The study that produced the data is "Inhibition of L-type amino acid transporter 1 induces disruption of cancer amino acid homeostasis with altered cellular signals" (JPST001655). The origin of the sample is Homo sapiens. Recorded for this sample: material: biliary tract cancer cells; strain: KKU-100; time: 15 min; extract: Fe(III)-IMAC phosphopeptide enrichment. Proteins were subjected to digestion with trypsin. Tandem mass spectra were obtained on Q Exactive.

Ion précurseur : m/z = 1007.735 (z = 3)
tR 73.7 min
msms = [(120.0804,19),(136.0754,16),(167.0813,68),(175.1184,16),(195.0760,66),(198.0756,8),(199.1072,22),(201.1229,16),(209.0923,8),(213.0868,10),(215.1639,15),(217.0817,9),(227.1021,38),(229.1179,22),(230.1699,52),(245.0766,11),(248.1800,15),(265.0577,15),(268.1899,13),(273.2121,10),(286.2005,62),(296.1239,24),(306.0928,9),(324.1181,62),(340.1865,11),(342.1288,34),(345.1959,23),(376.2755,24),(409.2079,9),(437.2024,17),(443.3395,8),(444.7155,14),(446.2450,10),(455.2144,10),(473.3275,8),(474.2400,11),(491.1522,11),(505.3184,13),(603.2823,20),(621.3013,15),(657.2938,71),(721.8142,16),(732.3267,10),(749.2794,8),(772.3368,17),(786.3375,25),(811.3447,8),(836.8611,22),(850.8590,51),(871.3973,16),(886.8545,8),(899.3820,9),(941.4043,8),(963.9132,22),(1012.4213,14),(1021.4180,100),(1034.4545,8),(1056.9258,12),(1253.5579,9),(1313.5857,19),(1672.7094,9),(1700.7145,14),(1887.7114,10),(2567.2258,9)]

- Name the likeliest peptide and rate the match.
  [+229.1629]-DEEERYFDEEEPEDAPS[+79.9663]PELDGD - very strong

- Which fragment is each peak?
  * 120.08 = F immonium
* 136.08 = Y immonium
* 230.17 = intact tag
* 306.09 = y3
* 324.12 = int PED-H2O
* 340.19 = int PEL
* 342.13 = int PED
* 345.20 = b1
* 444.72 = b5²⁺
* 446.25 = a2
* 455.21 = int PELD
* 474.24 = b2
* 491.15 = int PS[+79.9663]PE
* 603.28 = b3
* 657.29 = b8²⁺
* 721.81 = b9²⁺
* 732.33 = b4
* 786.34 = b10²⁺
* 811.34 = y8-H3PO4
* 850.86 = b11²⁺
* 871.40 = b5-NH3
* 899.38 = b12²⁺
* 963.91 = b13²⁺
* 1012.42 = b14-H2O²⁺
* 1021.42 = b14²⁺
* 1034.45 = b6-NH3
* 1056.93 = b15²⁺
* 1313.59 = b8
* 1672.71 = a11
* 1700.71 = b11

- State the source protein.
  Coiled-coil domain-containing protein 97 (CCDC97, Q96F63), residues 321 to 343.

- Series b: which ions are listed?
  b1, b2, b3, b4, b5, b8, b9, b10, b11, b12, b13, b14 and b15.